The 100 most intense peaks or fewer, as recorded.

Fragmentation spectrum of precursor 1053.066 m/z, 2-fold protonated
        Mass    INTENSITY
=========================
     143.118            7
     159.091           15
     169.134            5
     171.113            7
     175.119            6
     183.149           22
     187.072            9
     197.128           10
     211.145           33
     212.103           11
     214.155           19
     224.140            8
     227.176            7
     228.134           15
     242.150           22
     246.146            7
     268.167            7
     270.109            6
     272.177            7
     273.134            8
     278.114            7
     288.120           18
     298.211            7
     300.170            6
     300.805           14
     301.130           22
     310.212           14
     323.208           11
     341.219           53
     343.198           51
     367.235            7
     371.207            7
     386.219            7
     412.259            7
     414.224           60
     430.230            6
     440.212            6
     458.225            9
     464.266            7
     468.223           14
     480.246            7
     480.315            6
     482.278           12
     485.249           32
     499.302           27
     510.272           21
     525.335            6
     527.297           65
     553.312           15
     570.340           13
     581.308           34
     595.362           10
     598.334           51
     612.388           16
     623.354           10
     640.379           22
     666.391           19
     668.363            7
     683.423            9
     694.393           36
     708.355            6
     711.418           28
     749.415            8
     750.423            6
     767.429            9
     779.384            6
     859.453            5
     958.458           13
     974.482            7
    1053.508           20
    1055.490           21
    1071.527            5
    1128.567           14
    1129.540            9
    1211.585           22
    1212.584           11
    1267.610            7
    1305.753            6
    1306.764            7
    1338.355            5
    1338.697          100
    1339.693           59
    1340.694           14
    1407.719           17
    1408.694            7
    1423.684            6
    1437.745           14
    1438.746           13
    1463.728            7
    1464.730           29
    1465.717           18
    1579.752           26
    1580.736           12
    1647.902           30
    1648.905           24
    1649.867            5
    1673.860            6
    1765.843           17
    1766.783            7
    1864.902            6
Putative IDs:
- GIGETPIVPLGISYLDDFAK - 0.99
Chemical formula: C98H153N21O30; Calculated mass: 2104.1092 Da; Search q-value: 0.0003; From protein: Solute carrier organic anion transporter family member 1B2 (Slco1b2, Q9QZX8); Position in protein: 179-198; Protein's organism: Rattus norvegicus; Residues the ladder does not order: G1-I2, E4-T5, P6-I7, P9-L10, S13-Y14, L15-D16, D17-K20
Ions assigned: a2 (143.118) | b2 (171.113) | b3 (228.134) | a5 (430.230) | b5-H2O (440.212) | b5 (458.225) | y4 (480.246) | b7 (668.363) | y6 (708.355) | b8-H2O (749.415) | b8-H2O M+1 (750.423) | b8 (767.429) | y8 (958.458) | y9 (1071.527) | y10 (1128.567) | y12 (1338.697) | y12 M+1 (1339.693) | y12 M+2 (1340.694) | y15 (1647.902) | y15 M+1 (1648.905)

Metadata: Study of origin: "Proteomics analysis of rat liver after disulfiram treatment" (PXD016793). Sample: Rattus norvegicus. Sample details: strain: Sprague-Dawley; material: liver; treatment: none (standard diet alone); dose: 0 mg/kg body weight; medium: standard diet; time: 12 weeks. Digestion was done with trypsin. Instrument and fragmentation method: Q Exactive, HCD.